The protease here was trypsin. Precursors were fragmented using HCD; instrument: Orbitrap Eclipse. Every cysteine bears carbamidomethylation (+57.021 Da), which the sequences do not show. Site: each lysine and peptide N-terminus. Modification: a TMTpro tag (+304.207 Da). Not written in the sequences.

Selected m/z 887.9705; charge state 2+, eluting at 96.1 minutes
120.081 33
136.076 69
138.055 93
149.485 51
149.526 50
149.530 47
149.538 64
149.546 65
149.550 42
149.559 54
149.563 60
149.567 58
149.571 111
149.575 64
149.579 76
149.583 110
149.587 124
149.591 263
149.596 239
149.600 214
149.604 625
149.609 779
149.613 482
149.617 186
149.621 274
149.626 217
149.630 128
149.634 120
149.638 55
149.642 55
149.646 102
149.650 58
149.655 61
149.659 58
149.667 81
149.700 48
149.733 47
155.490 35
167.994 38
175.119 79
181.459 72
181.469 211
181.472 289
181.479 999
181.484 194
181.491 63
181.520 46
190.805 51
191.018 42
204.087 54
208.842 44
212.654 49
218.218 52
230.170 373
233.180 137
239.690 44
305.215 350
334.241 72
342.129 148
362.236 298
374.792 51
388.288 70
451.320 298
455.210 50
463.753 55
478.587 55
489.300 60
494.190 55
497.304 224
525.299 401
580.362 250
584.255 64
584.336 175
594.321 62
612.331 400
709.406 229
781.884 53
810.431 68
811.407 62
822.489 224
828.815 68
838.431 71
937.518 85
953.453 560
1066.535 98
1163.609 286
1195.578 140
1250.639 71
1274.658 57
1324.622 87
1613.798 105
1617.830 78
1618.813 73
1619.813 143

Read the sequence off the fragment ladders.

The precursor at m/z 887.9705 with charge 2+ has a neutral mass of 1773.926 Da.

y ladder as read from the C-terminus, with water plus a proton (19.018) as the base:
y1 451.320: +432.302 = K(+304.21)
y2 580.362: +129.042 = E
y3 709.406: +129.044 = E
y4 822.489: +113.083 = L/I
y5 937.518: +115.029 = D
y7 1163.609: +226.091 = possibly E + P
y8 1250.639: +87.030 = S
How far from the last y ion to MH+? 524.29 = possibly G + Y, after taking off the terminal +304.21

b ladder from the N-terminus, baseline proton = 1.007:
b1 362.236: +361.229 = G with the terminal +304.21
b2 525.299: +163.063 = Y
b3 612.331: +87.032 = S
b5 838.431: +226.100 = possibly E + P
b6 953.453: +115.022 = D
b7 1066.535: +113.082 = L/I
b8 1195.578: +129.043 = E
b9 1324.622: +129.044 = E
Beyond the last b ion, up to the whole peptide (MH+, less water): 432.30 = K(+304.21)

Combined: GYS[226.100 Da]DLEEK. These steps give only the mass of each gap. Mass does not tell L from I, so L stands for either.

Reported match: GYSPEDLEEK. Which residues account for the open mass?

226.100: PE, 226.095 by calculation
Whole peptide: calculated 1773.928 Da, measured 1773.926.

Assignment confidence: near certain
Assigned peaks: {"136.076": "immonium Y", "305.215": "cleaved tag", "334.241": "a1", "342.129": "int. PED", "362.236": "b1", "451.320": "y1", "455.210": "int. PEDL", "497.304": "a2", "525.299": "b2", "580.362": "y2", "584.255": "int. PEDLE", "584.336": "a3", "594.321": "b3-H2O", "612.331": "b3", "709.406": "y3", "810.431": "a5", "822.489": "y4", "838.431": "b5", "937.518": "y5", "953.453": "b6", "1066.535": "b7", "1163.609": "y7", "1195.578": "b8", "1250.639": "y8", "1324.622": "b9"}